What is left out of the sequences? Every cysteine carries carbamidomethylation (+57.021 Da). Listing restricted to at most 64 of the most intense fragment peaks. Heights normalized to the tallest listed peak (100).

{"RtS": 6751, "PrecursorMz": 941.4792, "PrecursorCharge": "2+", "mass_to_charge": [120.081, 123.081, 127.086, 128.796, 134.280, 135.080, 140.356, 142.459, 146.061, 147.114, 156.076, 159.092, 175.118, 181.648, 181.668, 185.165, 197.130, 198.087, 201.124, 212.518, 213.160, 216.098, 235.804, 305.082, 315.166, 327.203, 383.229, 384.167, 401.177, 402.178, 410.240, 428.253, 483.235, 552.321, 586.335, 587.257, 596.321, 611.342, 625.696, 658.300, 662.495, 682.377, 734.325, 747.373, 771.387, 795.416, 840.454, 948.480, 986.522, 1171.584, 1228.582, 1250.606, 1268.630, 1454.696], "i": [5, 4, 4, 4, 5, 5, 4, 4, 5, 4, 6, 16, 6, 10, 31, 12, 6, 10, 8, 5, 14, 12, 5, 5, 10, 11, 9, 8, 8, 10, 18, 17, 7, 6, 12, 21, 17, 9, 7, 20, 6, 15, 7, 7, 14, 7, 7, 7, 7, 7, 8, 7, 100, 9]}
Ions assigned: y1 +H (156.076), y4 +TGS (401.177), y5 +W (587.257), y6 +A (658.300), y7 +L (771.387), y11 (1171.584), y12 +P (1268.630), y13 +W (1454.696), b2 +IV (213.160), b3 +N (327.203), b4 +T (428.253), y12-H2O (1250.606), b4-H2O (410.240), b5-H2O (596.321), a2 (185.165), int. NT-H2O (198.087), int. NT (216.098), int. VNT (315.166), int. NTW-H2O (384.167), int. NTW (402.178), int. PADTLL (611.342), immonium W (159.092)
Interpretation: IVNTWPADTLLAWTGSH (confidence 99%)
PTMs: none
Calculated mass: 1880.9421 Da
Matched intensity: 60%
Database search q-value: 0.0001
Protein match: Polymerase/histidinol phosphatase N-terminal domain-containing protein (Rv3856c, P96221)
Position in protein: 319-335
Organism: Mycobacterium tuberculosis
Neutral mass: 1880.944 Da

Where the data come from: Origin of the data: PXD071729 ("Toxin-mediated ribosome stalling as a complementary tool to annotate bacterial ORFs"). Species of origin: Mycobacterium tuberculosis H37Rv. Digestion protease: trypsin. MS instrument: Orbitrap Eclipse.